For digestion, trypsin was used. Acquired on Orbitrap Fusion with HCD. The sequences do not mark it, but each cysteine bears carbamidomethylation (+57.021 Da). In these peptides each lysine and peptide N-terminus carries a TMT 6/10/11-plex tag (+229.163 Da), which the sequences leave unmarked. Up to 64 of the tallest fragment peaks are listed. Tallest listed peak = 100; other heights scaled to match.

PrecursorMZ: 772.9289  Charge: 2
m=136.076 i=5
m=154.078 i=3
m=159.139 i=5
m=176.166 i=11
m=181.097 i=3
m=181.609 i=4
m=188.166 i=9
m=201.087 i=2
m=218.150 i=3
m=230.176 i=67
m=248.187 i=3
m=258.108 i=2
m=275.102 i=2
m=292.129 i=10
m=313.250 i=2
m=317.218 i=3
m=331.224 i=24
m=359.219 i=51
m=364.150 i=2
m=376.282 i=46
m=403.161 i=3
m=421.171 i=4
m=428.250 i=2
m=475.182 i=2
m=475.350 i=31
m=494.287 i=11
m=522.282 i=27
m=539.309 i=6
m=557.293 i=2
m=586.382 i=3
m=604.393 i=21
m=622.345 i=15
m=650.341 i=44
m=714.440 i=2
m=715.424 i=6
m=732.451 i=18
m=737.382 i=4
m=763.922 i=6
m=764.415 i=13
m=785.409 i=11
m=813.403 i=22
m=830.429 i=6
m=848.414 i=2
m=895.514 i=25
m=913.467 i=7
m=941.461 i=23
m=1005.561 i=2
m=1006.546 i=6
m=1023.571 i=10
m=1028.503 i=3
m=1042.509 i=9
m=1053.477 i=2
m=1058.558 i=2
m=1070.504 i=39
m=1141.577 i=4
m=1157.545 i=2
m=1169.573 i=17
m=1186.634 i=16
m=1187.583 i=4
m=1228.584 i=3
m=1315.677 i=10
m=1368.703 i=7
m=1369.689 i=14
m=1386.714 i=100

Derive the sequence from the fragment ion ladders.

The precursor m/z of 772.9289 at charge 2+ translates to a neutral mass of 1543.843 Da.

The y ions, taken from the C-terminus, build up from water plus a proton (19.018):
y1 376.282: +357.264 = K(+229.16)
y2 475.350: +99.068 = V
y3 604.393: +129.043 = E
y4 732.451: +128.058 = Q
y5 895.514: +163.063 = Y
y6 1023.571: +128.057 = Q
y7 1186.634: +163.063 = Y
Last y ion to whole peptide (MH+): 358.22 = E with the terminal +229.16

b ladder, read from the N-terminal end, beginning with a proton (1.007):
b1 359.219: +358.212 = E with the terminal +229.16
b2 522.282: +163.063 = Y
b3 650.341: +128.059 = Q
b4 813.403: +163.062 = Y
b5 941.461: +128.058 = Q
b6 1070.504: +129.043 = E
b7 1169.573: +99.069 = V
From the end of the b ladder to the whole peptide (MH+, less water): 357.27 = K(+229.16)

Peptide matched to the spectrum: EYQYQEVK, computed mass 1543.829 Da.

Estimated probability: 0.99
Peak assignments:
mz,ion
136.076,imm(Y)
258.108,internal QE
292.129,internal YQ
331.224,a1
359.219,b1
376.282,y1
403.161,internal YQE-H2O
421.171,internal YQE
475.350,y2
494.287,a2
522.282,b2
586.382,y3-H2O
604.393,y3
622.345,a3
650.341,b3
714.440,y4-H2O
715.424,y4-NH3
732.451,y4
763.922,precursor-H2O 2+
764.415,precursor-NH3 2+
785.409,a4
813.403,b4
895.514,y5
913.467,a5
941.461,b5
1005.561,y6-H2O
1006.546,y6-NH3
1023.571,y6
1042.509,a6
1053.477,b6-NH3
1070.504,b6
1141.577,a7
1169.573,b7
1186.634,y7